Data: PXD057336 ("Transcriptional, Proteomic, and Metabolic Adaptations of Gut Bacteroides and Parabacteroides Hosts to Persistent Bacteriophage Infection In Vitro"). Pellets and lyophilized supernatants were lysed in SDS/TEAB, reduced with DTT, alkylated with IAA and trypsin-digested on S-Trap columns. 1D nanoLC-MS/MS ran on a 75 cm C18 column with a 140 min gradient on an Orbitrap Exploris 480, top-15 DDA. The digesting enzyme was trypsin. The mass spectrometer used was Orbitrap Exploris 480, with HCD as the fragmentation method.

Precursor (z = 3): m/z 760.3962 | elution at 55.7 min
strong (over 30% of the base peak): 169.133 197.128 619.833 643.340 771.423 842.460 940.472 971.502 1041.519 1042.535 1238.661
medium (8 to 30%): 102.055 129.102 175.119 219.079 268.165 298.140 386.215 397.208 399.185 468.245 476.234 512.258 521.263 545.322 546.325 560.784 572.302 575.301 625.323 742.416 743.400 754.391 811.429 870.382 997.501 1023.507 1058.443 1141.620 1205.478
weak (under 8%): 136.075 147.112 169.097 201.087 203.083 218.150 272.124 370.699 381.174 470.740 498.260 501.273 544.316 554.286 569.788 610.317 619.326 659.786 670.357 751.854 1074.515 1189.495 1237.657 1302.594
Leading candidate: KATEAAAPAETPVAEAPVVEEAK (99%)
PTMs: none
Formula: C99H163N25O36
Monoisotopic mass: 2278.1693 Da
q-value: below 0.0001
Taxon: Bacteroides intestinalis
Neutral mass: 2278.167 Da
Residues whose order the peaks leave open: K1-A6, P17-V18
Peak assignments: [(1042.54, "y10"), (771.42, "y7"), (1041.52, "b11"), (643.34, "b7"), (619.83, "y12^2"), (1238.66, "y12"), (971.50, "y9"), (169.13, "int. PV-CO"), (842.46, "y8"), (940.47, "b10"), (197.13, "int. PV"), (1023.51, "b11-H2O"), (811.43, "b9"), (268.17, "int. PVA"), (298.14, "int. PAE"), (397.21, "int. PVAE"), (129.10, "y1-H2O"), (560.78, "b12-H2O^2"), (572.30, "b6"), (512.26, "b11-H2O^2"), (386.22, "y7^2"), (102.06, "imm(E)"), (575.30, "y5"), (521.26, "b11^2"), (468.25, "int. PVAEA"), (625.32, "int. PVVEEA"), (399.19, "int. PAET"), (476.23, "y4"), (754.39, "parent-H2O^3"), (201.09, "int. EA"), (670.36, "y13^2"), (169.10, "int. AP"), (147.11, "y1"), (569.79, "b12^2"), (218.15, "y2"), (370.70, "b8^2"), (470.74, "b10^2"), (619.33, "b13^2"), (272.12, "int. EAA"), (610.32, "b13-H2O^2")]